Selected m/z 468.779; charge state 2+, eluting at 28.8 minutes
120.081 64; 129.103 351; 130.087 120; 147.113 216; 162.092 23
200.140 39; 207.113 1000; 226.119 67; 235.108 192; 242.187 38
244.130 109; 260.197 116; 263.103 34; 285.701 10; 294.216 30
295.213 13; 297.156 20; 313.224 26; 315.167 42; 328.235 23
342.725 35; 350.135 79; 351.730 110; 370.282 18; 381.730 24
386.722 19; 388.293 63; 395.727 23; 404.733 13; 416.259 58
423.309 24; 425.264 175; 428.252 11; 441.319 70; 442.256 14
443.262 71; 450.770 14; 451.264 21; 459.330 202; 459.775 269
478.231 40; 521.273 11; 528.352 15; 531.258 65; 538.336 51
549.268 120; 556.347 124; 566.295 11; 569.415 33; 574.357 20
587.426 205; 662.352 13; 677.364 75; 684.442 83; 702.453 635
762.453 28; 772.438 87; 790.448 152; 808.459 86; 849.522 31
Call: SFDKAKLK 99%
Formula: C43H73N11O12
Monoisotopic mass: 935.5440 Da
Bonds covered: 7 of 7
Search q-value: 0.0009
Protein: Thymosin beta-10 (TMSB10, P63313)
Protein positions: 12-19
Measured neutral mass: 935.543 Da
Ion assignments:
* 147.11 = y1
* 260.20 = y2
* 388.29 = y3
* 459.33 = y4
* 587.43 = y5
* 294.22 = y5^2
* 702.45 = y6
* 351.73 = y6^2
* 849.52 = y7
* 425.26 = y7^2
* 235.11 = b2
* 350.14 = b3
* 478.23 = b4
* 549.27 = b5
* 677.36 = b6
* 790.45 = b7
* 395.73 = b7^2
* 129.10 = y1-18
* 130.09 = y1-17
* 242.19 = y2-18
* 370.28 = y3-18
* 441.32 = y4-18
* 285.70 = y5-17^2
* 684.44 = y6-18
* 342.73 = y6-18^2
* 416.26 = y7-18^2
* 531.26 = b5-18
* 772.44 = b7-18
* 386.72 = b7-18^2
* 207.11 = a2
* 521.27 = a5
* 762.45 = a7
* 459.78 = precursor-18^2
* 200.14 = int. KA
* 244.13 = int. DK
* 263.10 = int. FD
* 313.22 = int. AKL
* 315.17 = int. DKA
* 328.24 = int. KAK
* 443.26 = int. DKAK
* 120.08 = Imm-F

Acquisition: The sample material stems from Homo sapiens. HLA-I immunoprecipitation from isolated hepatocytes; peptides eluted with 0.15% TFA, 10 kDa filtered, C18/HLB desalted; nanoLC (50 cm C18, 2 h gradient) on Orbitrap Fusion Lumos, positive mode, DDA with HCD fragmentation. The peptides went into the measurement without being digested by a protease. Instrument: Orbitrap Fusion Lumos (fragmentation by HCD).